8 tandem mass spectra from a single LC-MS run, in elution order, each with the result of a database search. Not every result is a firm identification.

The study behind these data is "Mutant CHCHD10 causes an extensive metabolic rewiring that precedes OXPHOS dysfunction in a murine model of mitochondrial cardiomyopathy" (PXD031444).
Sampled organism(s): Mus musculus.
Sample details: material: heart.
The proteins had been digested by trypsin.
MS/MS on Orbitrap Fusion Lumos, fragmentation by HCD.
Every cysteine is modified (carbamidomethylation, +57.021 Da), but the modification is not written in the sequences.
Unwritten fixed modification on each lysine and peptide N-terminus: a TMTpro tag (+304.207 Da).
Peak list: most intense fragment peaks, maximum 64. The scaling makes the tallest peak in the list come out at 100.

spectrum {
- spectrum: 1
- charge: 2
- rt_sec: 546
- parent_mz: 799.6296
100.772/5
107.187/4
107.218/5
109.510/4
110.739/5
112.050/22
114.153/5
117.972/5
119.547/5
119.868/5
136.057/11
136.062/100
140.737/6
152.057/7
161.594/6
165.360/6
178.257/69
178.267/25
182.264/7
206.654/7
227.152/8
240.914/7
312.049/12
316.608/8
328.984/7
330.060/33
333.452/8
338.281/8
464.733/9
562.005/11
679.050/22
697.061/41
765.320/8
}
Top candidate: no reliable match

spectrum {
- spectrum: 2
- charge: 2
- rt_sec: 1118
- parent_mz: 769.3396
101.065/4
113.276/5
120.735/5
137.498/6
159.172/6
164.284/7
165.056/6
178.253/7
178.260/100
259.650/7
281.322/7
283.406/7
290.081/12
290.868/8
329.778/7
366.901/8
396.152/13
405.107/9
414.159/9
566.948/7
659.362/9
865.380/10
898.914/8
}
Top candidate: unassigned

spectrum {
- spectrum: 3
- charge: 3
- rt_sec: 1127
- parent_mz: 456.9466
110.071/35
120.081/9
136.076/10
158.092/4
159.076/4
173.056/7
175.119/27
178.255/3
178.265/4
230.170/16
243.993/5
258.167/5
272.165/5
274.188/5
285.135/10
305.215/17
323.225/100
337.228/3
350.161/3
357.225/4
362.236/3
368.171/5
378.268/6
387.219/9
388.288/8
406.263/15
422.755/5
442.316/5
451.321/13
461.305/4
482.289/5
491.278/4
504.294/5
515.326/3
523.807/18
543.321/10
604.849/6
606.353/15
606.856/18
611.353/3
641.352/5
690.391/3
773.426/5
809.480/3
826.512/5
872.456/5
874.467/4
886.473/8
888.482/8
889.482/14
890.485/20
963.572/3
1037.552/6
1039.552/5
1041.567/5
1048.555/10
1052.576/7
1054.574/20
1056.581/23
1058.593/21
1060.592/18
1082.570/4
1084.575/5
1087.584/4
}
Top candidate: no peptide assigned

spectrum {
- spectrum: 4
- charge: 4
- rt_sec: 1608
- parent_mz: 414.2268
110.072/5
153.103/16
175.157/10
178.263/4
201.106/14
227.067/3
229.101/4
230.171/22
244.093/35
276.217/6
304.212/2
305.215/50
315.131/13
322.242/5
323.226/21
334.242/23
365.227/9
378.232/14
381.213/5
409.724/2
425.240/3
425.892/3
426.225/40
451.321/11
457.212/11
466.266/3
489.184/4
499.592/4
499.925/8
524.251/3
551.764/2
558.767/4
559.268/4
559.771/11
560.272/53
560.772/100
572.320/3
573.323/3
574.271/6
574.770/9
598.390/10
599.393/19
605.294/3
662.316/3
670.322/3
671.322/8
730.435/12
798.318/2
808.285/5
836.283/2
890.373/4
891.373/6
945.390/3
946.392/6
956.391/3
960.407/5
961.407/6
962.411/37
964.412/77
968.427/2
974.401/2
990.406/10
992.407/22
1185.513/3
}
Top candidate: no peptide assigned

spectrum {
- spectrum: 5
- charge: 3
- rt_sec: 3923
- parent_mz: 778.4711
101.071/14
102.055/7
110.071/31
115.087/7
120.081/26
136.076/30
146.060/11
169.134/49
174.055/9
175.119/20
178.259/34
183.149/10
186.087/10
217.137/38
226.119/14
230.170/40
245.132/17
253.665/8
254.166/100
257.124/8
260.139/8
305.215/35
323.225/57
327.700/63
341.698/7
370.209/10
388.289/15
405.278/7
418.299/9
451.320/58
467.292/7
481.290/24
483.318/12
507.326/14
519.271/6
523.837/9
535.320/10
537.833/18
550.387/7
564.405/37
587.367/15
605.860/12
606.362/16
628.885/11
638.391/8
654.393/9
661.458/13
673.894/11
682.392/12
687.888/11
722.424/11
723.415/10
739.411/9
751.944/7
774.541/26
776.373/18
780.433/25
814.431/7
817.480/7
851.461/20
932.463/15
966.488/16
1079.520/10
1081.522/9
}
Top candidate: unidentified

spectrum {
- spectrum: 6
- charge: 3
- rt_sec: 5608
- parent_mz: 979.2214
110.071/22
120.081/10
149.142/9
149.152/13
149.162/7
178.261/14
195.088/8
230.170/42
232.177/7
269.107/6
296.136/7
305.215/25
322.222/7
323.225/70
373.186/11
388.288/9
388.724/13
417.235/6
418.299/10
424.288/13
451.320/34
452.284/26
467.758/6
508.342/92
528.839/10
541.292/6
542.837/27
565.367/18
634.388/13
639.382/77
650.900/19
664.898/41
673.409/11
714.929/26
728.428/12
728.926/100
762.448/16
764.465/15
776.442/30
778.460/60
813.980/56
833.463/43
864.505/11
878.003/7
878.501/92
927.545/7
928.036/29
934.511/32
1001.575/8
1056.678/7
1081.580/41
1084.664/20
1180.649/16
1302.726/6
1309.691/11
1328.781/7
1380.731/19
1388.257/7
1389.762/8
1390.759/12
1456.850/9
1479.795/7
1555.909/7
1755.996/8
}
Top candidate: none found

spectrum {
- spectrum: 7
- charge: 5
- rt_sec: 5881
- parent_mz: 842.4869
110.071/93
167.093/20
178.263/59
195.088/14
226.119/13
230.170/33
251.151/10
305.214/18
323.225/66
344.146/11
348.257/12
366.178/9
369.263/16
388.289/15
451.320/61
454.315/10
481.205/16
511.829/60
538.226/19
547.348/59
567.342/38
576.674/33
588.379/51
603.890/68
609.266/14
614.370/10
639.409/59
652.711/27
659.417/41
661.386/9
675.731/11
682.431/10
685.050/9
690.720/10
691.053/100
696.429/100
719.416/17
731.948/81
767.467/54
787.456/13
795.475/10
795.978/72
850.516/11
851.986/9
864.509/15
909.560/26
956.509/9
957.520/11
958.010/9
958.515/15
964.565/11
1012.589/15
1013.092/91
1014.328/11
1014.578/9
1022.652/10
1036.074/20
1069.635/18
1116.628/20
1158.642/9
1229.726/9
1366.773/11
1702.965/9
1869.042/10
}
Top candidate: unassigned

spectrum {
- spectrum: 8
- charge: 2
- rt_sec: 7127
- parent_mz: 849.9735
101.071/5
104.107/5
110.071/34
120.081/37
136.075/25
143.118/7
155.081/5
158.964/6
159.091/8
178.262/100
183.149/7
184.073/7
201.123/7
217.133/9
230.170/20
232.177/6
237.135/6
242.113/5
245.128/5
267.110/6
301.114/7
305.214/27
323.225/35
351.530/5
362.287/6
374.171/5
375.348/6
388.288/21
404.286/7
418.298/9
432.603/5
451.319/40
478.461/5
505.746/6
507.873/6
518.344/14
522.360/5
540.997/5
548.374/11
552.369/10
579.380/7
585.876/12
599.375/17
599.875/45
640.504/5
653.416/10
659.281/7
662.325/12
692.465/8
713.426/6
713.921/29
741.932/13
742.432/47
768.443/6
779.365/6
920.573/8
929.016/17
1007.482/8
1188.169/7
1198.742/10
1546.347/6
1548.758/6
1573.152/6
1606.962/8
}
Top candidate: no peptide assigned